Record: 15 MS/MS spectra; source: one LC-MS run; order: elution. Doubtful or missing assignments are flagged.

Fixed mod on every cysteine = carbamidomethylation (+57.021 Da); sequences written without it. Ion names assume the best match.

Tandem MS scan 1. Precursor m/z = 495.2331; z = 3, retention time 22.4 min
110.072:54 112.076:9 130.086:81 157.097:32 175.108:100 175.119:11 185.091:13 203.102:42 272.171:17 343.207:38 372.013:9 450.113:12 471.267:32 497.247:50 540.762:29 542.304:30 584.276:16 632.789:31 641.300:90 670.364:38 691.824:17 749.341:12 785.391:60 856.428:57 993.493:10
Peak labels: 175.119 y1 +R; 272.171 y2 +P; 641.300 y10(2+); 691.824 y11(2+) +T; 203.102 b2 +TT; 632.789 y10-NH3(2+); 185.091 b2-H2O; 584.276 b5-H2O; 175.108 a2; 110.072 imm(H)
Putative peptide: TTQRDQQGCHPR (90%)
Precursor mass error: +1.9 ppm
Bonds covered: 4 of 11
Protein match: ADP-ribosylation factor-like 6 interacting protein 4 (Arl6ip4, A0A0G2JDT7)
Precursor neutral mass: 1482.677 Da
Residues whose order the peaks leave open: Q3-H10
Likely co-fragmented peptide: TTNSSHANGAAQAPR/3 at m/z 494.91, with 343.207 y3; 471.267 y4; 542.304 y5; 670.364 y7

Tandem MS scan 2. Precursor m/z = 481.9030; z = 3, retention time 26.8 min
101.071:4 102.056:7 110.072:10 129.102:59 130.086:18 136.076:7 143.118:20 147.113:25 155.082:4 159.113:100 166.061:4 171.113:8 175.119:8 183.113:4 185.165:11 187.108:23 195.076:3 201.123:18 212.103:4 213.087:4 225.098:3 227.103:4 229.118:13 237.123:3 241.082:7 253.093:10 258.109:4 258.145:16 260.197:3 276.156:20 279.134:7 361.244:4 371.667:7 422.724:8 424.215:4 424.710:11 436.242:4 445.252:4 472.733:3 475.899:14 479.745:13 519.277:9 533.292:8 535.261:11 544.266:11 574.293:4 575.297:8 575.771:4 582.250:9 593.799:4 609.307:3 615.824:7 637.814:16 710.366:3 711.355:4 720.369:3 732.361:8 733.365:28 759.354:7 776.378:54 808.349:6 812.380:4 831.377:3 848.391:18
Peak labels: 147.113 y1 +K; 276.156 y2 +E; 519.277 y4 +KD; 422.724 y7(2+) +PEV; 479.745 y9(2+) +GG; 544.266 y10(2+) +E; 593.799 y11(2+) +V; 258.109 b2 +QE; 129.102 y1-H2O; 130.086 y1-NH3; 258.145 y2-H2O; 535.261 y10-H2O(2+); 241.082 b2-NH3; 582.250 b6-H2O; 808.349 b8-H2O; 575.771 b11-H2O(2+); 101.071 a1; 475.899 parent-H2O(3+); 212.103 int. GGP; 102.056 imm(E)
Putative peptide: QEVEGGPEVKDEK (99%)
Precursor mass error: -1.2 ppm
Bonds covered: 7 of 12
Protein match: Box C/D snoRNA protein 1 (Znhit6, Q3UFB2)
Precursor neutral mass: 1442.687 Da
Residues whose order the peaks leave open: Q1-E2, P7-V9, K10-D11

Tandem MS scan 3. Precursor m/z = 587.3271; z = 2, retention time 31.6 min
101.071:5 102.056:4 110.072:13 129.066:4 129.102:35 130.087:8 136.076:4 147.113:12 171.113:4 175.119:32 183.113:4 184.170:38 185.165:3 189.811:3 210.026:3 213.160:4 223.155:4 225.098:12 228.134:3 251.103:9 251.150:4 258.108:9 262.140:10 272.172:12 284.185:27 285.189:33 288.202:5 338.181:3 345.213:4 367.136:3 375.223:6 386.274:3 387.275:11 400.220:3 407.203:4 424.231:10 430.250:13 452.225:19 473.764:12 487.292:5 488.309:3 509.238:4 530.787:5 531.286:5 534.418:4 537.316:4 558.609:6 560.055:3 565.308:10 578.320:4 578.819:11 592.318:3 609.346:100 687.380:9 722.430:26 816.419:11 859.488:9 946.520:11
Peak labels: 175.119 y1 +R; 288.202 y2 +I; 609.346 y5 +PSH; 722.430 y6 +L; 859.488 y7 +H; 430.250 y7(2+); 946.520 y8 +S; 473.764 y8(2+); 530.787 y9(2+) +N; 228.134 b2 +IN; 452.225 b4 +SH; 565.308 b5 +L; 592.318 y5-NH3; 424.231 a4; 537.316 a5; 578.320 parent-H2O(2+); 578.819 parent-NH3(2+); 223.155 int. HL-CO; 225.098 int. SH; 251.150 int. HL; 338.181 int. SHL; 110.072 imm(H); 531.286 y9(2+) M+1
Putative peptide: INSHLPSHIR (99%)
Precursor mass error: -1.5 ppm
Bonds covered: 7 of 9
Protein match: Pseudouridylate synthase 1 homolog (Pus1, Q9WU56)
Precursor neutral mass: 1172.640 Da
Residues whose order the peaks leave open: P6-H8

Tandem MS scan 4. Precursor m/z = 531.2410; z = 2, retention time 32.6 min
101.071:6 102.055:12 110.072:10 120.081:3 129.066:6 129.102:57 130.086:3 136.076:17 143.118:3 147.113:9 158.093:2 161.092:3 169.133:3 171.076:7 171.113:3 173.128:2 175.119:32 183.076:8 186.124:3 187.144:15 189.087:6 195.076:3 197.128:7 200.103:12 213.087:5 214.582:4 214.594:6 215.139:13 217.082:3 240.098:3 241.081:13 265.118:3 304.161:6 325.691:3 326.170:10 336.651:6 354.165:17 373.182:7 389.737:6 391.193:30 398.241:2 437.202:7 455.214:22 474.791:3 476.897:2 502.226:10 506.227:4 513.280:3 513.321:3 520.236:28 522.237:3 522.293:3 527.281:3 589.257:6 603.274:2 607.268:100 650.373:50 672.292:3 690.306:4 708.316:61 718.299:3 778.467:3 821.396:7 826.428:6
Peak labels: 175.119 y1 +R; 304.161 y2 +E; 391.193 y3 +S; 520.236 y4 +E; 607.268 y5 +S; 708.316 y6 +T; 821.396 y7 +L; 241.081 b2 +(pyro)-QE; 354.165 b3 +L; 455.214 b4 +T; 158.093 y1-NH3; 373.182 y3-H2O; 502.226 y4-H2O; 589.257 y5-H2O; 690.306 y6-H2O; 437.202 b4-H2O; 213.087 a2; 326.170 a3; 522.237 parent-H2O(2+); 161.092 int. TS-CO; 171.076 int. TS-H2O; 187.144 int. LT-CO; 189.087 int. TS; 197.128 int. LT-H2O; 215.139 int. LT; 217.082 int. SE; 101.071 imm(Q); 102.055 imm(E)
Putative peptide: (pyro)-QELTSESER (99%)
Precursor mass error: +0.2 ppm
Bonds covered: 7 of 8
Protein match: Adenylate kinase isoenzyme 5 (Ak5, Q920P5)
Precursor neutral mass: 1060.467 Da
Residues whose order the peaks leave open: Q1-E2

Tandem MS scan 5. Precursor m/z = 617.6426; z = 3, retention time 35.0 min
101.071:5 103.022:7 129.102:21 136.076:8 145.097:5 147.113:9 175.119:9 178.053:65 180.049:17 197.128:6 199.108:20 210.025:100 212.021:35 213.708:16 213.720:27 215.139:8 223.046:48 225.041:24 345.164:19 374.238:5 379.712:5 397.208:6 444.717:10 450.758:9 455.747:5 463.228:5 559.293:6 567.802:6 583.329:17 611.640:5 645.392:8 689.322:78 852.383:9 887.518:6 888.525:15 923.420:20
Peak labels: 175.119 y1 +R; 463.228 y4 +SNS; 689.322 y6 +PE; 345.164 y6(2+); 852.383 y7 +Y; 923.420 y8 +A; 583.329 b5; 455.747 b8-H2O(2+); 611.640 parent-H2O(3+); 136.076 imm(Y)
Putative peptide: RSPNKPTFAYPESNSR (90%)
Precursor mass error: -0.6 ppm
Bonds covered: 6 of 15
Protein match: Centrosomal protein of 57 kDa (Cep57, Q8CEE0)
Precursor neutral mass: 1849.906 Da
Residues whose order the peaks leave open: R1-K5, P6-F8, P11-E12, S13-S15

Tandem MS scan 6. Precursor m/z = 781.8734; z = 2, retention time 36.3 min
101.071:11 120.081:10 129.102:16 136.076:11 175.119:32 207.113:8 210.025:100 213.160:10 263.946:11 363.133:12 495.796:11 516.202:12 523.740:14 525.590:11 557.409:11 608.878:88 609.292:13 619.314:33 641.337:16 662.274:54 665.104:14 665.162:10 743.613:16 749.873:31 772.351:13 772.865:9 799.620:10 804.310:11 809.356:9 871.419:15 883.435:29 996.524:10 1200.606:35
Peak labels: 175.119 y1 +R; 641.337 y5; 883.435 y7 +NQ; 996.524 y8 +I; 1200.606 y10 +GF; 363.133 b3 +M(ox)SQ; 749.873 parent-CH4SO(2+); 772.865 parent-H2O(2+); 101.071 imm(Q); 120.081 imm(F)
Putative peptide: M(ox)SQGFINQHTVER (90%)
Precursor mass error: +1.0 ppm
Bonds covered: 5 of 12
Protein match: Zinc finger CCCH domain-containing protein 8 (Zc3h8, Q9JJ48)
Precursor neutral mass: 1561.732 Da
Residues whose order the peaks leave open: M1-Q3, G4-F5, N7-Q8, H9-E12

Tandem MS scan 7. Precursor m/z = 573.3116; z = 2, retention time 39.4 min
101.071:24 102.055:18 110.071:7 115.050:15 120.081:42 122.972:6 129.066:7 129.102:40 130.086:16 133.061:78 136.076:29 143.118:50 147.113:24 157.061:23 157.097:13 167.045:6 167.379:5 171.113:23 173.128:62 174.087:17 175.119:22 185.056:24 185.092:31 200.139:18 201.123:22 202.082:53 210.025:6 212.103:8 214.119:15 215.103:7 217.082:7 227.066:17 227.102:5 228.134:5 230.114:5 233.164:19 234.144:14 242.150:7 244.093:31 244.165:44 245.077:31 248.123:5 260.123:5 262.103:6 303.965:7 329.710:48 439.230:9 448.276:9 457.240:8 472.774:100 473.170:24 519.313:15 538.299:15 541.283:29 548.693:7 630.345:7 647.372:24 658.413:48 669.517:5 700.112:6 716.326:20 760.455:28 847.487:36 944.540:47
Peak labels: 147.113 y1 +K; 234.144 y2 +S; 448.276 y4 +TL; 519.313 y5 +A; 647.372 y6 +Q; 760.455 y7 +I; 847.487 y8 +S; 944.540 y9 +P; 472.774 y9(2+); 202.082 b2 +SN; 129.102 y1-H2O; 130.086 y1-NH3; 630.345 y6-NH3; 185.056 b2-NH3; 174.087 a2; 101.071 imm(Q)
Putative peptide: SNPSIQATLSK (99%)
Precursor mass error: -0.1 ppm
Bonds covered: 8 of 10
Protein match: CREB-regulated transcription coactivator 3 (Crtc3, Q91X84)
Precursor neutral mass: 1144.609 Da
Residues whose order the peaks leave open: S1-N2, T8-L9

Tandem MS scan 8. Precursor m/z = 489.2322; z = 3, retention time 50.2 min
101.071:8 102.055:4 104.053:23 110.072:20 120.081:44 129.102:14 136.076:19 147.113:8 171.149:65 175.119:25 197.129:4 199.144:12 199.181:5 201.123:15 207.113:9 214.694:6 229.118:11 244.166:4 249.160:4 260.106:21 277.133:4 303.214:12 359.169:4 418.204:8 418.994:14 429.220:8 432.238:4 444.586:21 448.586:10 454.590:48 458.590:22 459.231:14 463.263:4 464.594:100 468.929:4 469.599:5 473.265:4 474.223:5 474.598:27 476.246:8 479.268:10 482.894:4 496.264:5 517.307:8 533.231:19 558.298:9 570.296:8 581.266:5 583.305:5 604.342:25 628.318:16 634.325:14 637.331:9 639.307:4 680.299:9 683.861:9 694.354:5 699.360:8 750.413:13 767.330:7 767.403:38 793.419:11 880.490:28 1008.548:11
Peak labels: 175.119 y1 +R; 418.204 y3 +NE; 533.231 y4 +D; 680.299 y5 +F; 767.330 y6 +S; 628.318 b5; 699.360 b6 +A; 102.055 imm(E); 120.081 imm(F)
Putative peptide: RWLDGASFDNER (90%)
Precursor mass error: +0.1 ppm
Bonds covered: 6 of 11
Protein match: E3 ubiquitin-protein ligase UBR5 (Ubr5, Q80TP3)
Precursor neutral mass: 1464.675 Da
Residues whose order the peaks leave open: R1-G5, N10-E11

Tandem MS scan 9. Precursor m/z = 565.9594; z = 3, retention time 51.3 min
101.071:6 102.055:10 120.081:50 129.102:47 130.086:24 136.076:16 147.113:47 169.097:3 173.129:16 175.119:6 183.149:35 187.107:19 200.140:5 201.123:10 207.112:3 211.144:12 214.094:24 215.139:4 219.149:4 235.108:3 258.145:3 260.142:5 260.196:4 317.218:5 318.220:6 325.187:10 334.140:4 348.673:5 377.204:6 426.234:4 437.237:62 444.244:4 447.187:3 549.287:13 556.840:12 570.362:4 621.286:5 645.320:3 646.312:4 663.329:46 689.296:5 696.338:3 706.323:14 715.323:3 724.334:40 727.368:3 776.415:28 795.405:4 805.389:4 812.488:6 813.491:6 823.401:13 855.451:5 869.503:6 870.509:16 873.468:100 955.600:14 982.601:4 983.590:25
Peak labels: 147.113 y1 +K; 377.204 y3 +TE; 549.287 y5 +TA; 663.329 y6 +N; 776.415 y7 +L; 873.468 y8 +P; 437.237 y8(2+); 260.142 b2 +MK; 724.334 b6; 823.401 b7 +V; 129.102 y1-H2O; 130.086 y1-NH3; 258.145 y2-H2O; 645.320 y6-H2O; 855.451 y8-H2O; 706.323 b6-H2O; 805.389 b7-H2O; 696.338 a6; 795.405 a7; 183.149 int. PL-CO; 207.112 int. SF-CO; 211.144 int. PL; 235.108 int. SF; 325.187 int. PLN; 426.234 int. PLNT; 102.055 imm(E); 120.081 imm(F)
Putative peptide: MKETSFVPLNTATEK (99%)
Precursor mass error: +0.9 ppm
Bonds covered: 8 of 14
Protein match: DNA polymerase eta (Polh, Q9JJN0)
Precursor neutral mass: 1694.856 Da
Residues whose order the peaks leave open: M1-K2, E3-F6, T11-A12, T13-E14

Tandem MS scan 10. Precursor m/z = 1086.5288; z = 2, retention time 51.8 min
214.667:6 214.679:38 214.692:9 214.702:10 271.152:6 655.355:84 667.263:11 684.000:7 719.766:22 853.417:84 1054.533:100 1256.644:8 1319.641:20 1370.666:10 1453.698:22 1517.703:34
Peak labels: 655.355 y5; 1319.641 y11; 271.152 b3 +GGR; 853.417 b8; 1370.666 b13; 1517.703 b14 +M(ox); 1453.698 b14-CH4SO; 1054.533 parent-CH4SO(2+)
Putative peptide: GGRPNEIEPPPPEM(ox)PPWQK (60%)
Precursor neutral mass: 2171.043 Da

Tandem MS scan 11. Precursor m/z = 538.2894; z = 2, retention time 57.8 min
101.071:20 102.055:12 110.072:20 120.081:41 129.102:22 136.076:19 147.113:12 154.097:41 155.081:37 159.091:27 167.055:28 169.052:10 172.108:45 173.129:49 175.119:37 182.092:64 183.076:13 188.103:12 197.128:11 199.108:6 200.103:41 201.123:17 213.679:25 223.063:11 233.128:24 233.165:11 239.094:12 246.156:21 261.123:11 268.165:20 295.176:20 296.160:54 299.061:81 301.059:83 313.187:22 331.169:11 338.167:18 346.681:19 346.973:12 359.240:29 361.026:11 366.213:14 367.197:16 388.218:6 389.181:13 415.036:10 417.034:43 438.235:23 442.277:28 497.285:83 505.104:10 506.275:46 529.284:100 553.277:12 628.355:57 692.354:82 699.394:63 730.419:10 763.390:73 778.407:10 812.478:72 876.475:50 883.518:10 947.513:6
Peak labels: 175.119 y1 +R; 246.156 y2 +A; 359.240 y3 +I; 506.275 y4 +M(ox); 692.354 y5 +W; 346.681 y5(2+); 763.390 y6 +A; 876.475 y7 +L; 947.513 y8 +A; 200.103 b2 +QA; 313.187 b3 +L; 442.277 y4-CH4SO; 628.355 y5-CH4SO; 338.167 y5-NH3(2+); 699.394 y6-CH4SO; 812.478 y7-CH4SO; 883.518 y8-CH4SO; 182.092 b2-H2O; 183.076 b2-NH3; 295.176 b3-H2O; 296.160 b3-NH3; 366.213 b4-H2O; 367.197 b4-NH3; 553.277 b5-NH3; 101.071 a1; 172.108 a2; 529.284 parent-H2O(2+); 159.091 imm(W)
Putative peptide: QALAWM(ox)IAR (99%)
Precursor mass error: -0.2 ppm
Bonds covered: 8 of 8
Protein match: Helicase-like transcription factor (Hltf, Q6PCN7)
Precursor neutral mass: 1074.564 Da
Residues whose order the peaks leave open: none

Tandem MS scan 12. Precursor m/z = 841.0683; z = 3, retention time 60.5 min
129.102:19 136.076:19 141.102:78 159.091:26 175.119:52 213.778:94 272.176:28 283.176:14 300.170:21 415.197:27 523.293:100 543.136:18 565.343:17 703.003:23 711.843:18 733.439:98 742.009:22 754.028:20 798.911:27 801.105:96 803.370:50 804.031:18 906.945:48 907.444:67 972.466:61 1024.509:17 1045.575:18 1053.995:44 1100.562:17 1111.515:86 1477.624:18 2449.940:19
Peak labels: 175.119 y1 +R; 1045.575 y8; 523.293 y8(2+); 798.911 y13(2+); 906.945 y15(2+) +ES; 972.466 y16(2+) +M; 1053.995 y17(2+) +Y; 703.003 y17(3+); 1111.515 y18(2+) +D; 803.370 y19(3+) +W; 300.170 b2 +IW; 415.197 b3 +D; 272.176 a2; 136.076 imm(Y); 159.091 imm(W); 907.444 y15(2+) M+1
Putative peptide: IWDYMESHDIADFPRPVHHR (90%)
Precursor mass error: +2.9 ppm
Bonds covered: 8 of 19
Protein match: Methenyltetrahydrofolate synthase domain-containing protein (Mthfsd, Q3URQ7)
Precursor neutral mass: 2520.183 Da
Residues whose order the peaks leave open: E6-S7, H8-D12, F13-H19

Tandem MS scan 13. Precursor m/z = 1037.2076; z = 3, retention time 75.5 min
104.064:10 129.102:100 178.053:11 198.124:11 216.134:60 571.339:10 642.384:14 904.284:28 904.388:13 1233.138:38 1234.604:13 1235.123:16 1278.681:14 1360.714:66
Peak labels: 642.384 y6; 1278.681 y12; 1233.138 y23(2+); 1360.714 y26(2+) +PSA; 1234.604 b24(2+); 129.102 y1-H2O
Putative peptide: SSSKPSAPSEPVQLLEHGPPLEEAPAVLDK (60%)
Precursor neutral mass: 3108.601 Da

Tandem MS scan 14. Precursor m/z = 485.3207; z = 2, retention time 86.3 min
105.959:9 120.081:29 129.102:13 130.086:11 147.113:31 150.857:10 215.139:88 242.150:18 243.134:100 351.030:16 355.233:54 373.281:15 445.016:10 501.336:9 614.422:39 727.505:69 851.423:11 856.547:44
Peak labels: 147.113 y1 +K; 373.281 y3 +LL; 501.336 y4 +Q; 614.422 y5 +L; 727.505 y6 +I; 856.547 y7 +E; 243.134 b2 +LE; 129.102 y1-H2O; 130.086 y1-NH3; 215.139 a2; 242.150 int. LQ; 355.233 int. ILQ
Putative peptide: LEILQLLK (50%); LEILQIIK (50%)
Precursor neutral mass: 968.627 Da

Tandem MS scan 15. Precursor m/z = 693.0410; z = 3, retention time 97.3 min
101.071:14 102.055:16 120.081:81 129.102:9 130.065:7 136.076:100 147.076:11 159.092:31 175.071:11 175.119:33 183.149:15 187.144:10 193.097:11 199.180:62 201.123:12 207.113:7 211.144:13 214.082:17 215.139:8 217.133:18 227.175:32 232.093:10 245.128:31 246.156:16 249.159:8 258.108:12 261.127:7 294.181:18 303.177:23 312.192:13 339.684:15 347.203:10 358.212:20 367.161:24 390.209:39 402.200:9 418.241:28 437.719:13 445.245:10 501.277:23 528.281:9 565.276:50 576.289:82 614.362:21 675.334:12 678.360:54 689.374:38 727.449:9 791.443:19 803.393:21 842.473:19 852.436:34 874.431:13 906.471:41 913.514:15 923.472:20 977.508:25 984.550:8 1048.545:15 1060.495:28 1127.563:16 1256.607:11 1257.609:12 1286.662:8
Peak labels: 175.119 y1 +R; 246.156 y2 +A; 347.203 y3 +T; 418.241 y4 +A; 565.276 y5 +M(ox); 678.360 y6 +L; 339.684 y6(2+); 791.443 y7 +I; 906.471 y8 +D; 977.508 y9 +A; 1048.545 y10 +A; 227.175 b2 +IL; 1286.662 b12; 501.277 y5-CH4SO; 614.362 y6-CH4SO; 727.449 y7-CH4SO; 842.473 y8-CH4SO; 913.514 y9-CH4SO; 984.550 y10-CH4SO; 199.180 a2; 258.108 int. AAD; 358.212 int. LPF; 445.245 int. PFLS; 675.334 int. PFLSTE; 101.071 imm(Q); 102.055 imm(E); 120.081 imm(F)
Putative peptide: ILPFLSTEQAADILM(ox)ATAR (99%)
Precursor mass error: +4.2 ppm
Bonds covered: 11 of 18
Protein match: Protein PAT1 homolog 1 (Patl1, Q3TC46)
Precursor neutral mass: 2076.101 Da
Residues whose order the peaks leave open: P3-Q9
Likely co-fragmented peptide: SSGYPLTIEGFAYLWSGAR/3 at m/z 692.35, with 175.071 b2; 232.093 b3; 303.177 y3; 390.209 y4; 576.289 y5; 689.374 y6; 852.436 y7; 923.472 y8; 1127.563 y10; 1256.607 y11

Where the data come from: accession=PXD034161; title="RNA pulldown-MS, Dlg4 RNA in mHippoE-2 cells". Source organism: Mus musculus. The study seeks RNA-binding proteins that prefer m6A-modified RNA, using a biotinylated RNA bait from a known m6A site in the Dlg4 (PSD-95) mRNA 3'-UTR. Lysates of a mouse hippocampal cell line were pulled down with m6A-RNA, unmodified A-RNA or no RNA, and the eluates were compared by proteomics. Sample conditions: strain: mHippoE-2; material: hippocampal cell line lysate; extract: RNA pulldown, streptavidin-agarose, biotin elution. The digesting enzyme was trypsin. The instrument in this experiment was Q Exactive HF.